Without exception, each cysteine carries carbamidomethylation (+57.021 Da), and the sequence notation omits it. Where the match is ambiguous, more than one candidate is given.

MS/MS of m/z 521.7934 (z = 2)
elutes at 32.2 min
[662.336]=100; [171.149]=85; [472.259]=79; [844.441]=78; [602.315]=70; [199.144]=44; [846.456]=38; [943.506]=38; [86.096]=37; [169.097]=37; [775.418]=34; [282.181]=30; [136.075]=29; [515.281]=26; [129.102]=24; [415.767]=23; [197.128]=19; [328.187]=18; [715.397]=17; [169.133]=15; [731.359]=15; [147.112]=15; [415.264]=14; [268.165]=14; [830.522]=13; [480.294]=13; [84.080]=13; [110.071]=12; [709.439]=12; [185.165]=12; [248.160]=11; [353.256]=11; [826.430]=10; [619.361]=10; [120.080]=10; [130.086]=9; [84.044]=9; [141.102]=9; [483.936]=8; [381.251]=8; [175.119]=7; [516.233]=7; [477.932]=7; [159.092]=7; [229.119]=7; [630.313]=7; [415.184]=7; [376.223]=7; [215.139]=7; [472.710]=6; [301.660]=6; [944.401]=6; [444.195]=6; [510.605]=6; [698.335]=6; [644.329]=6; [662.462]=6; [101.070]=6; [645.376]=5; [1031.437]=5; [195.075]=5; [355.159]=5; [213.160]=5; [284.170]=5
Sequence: VPALPSTETK
Certainty: confident, 99%
Also possible: none
Chemical formula: C46H79N11O16
Calculated monoisotopic mass: 1041.5706 Da
Cleavages seen: 6 of 9
Source protein: SAG-related sequence SRS44 (SRS44, S8EZL1)
Residues: 619-628
Organism: Toxoplasma gondii
Fragment ions:
imm. E-H2O: 84.044
imm. K-NH3: 84.080
imm. L/I: 86.096
y1-H2O+: 129.102
y1-NH3+: 130.086
y1+: 147.112
a2+: 169.133
b2+: 197.128
y2+: 248.160
b3+: 268.165
int. PAL: 282.181
a4+: 353.256
b4+: 381.251
int. PSTE: 415.184
y9++: 472.259
int. PSTET: 516.233
y6-H2O+: 644.329
y6+: 662.336
y7+: 775.418
y8+: 846.456
y9+: 943.506

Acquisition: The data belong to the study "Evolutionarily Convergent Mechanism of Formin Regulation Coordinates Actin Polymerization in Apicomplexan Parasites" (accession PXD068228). The sample analysed here came from Toxoplasma gondii ME49. Recorded for this sample: strain: ME49; extract: in-gel tryptic digest. Proteins were cut into peptides with trypsin. Acquisition instrument: Orbitrap Eclipse.